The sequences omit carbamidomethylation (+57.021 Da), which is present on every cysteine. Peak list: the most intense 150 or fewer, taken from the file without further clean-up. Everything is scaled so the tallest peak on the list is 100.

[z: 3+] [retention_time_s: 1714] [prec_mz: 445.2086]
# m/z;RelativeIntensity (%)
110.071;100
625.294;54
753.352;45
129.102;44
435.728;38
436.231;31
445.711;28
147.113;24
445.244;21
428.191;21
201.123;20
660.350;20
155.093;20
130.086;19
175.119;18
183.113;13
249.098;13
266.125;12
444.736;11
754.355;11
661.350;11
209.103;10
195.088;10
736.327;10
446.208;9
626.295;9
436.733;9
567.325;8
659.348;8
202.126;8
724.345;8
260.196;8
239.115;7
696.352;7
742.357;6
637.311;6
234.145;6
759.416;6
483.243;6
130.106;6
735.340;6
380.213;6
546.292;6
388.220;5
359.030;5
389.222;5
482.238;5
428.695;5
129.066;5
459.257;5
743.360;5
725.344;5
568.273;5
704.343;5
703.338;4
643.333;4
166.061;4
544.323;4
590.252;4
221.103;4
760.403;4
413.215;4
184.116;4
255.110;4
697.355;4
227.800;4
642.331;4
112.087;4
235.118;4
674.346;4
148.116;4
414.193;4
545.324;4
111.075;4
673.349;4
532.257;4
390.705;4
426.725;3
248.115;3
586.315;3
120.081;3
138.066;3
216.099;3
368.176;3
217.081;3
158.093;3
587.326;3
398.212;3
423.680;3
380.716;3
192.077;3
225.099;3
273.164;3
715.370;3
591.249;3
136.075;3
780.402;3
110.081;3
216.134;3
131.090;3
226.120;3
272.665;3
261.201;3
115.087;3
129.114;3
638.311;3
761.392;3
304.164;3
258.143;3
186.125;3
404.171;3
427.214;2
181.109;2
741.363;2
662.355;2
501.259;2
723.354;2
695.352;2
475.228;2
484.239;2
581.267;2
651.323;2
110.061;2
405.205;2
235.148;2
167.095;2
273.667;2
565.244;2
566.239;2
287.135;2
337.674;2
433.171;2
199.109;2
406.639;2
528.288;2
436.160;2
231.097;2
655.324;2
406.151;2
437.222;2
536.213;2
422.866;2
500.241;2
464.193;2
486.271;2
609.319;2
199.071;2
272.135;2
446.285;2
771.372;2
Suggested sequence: AHTDEPHSPQSK - secure, 99%
Mods: none
Mass error: -1.4 ppm
Intensity explained: 23%
Bonds covered: 6 of 11
Organism: Mus musculus
Measured neutral mass: 1332.604 Da
Order not shown by the fragments: A1-H2, T3-E5, P6-H7, P9-Q10
Assigned peaks:
ion	m/z
y1+	147.113
y2+	234.145
y4+	459.257
y5+	546.292
y7+	780.402
y7++	390.705
b2+	209.103
y1-H2O+	129.102
y1-NH3+	130.086
y2-H2O+	216.134
b5-H2O+	536.213
a2+	181.109
immonium H	110.071
immonium H isotope	111.075
y1-H2O+ isotope	130.106
y1-NH3+ isotope	131.090
y1+ isotope	148.116
y2+ isotope	235.148

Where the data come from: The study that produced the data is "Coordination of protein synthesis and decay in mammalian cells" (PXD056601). The sample is from Mus musculus. Proteins were digested with trypsin. MS/MS on Orbitrap Exploris 480, fragmentation by HCD.